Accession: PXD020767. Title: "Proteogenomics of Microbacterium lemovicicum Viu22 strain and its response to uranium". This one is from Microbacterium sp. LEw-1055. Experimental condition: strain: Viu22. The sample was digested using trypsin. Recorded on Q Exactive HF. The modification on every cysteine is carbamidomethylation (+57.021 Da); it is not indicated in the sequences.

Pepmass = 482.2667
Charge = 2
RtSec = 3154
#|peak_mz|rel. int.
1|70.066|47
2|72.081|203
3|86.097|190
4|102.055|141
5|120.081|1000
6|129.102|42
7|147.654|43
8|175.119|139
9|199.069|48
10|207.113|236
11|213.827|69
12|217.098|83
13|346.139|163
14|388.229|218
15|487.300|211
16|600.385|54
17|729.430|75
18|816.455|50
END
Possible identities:
1. FSEIVGGVR (prob. 99%)
Modified residues: none
Monoisotopic mass: 962.5185 Da
Intensity explained: 92%
Bonds covered: 6 of 8
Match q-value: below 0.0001
Stretches of unproven order: G6-V8
Assigned peaks:
y1	175.119
y4	388.229
y5	487.300
y6	600.385
y7	729.430
y8	816.455
b2-18	217.098
b3-18	346.139
a2	207.113
imm. V	72.081
imm. L/I	86.097
imm. E	102.055
imm. F	120.081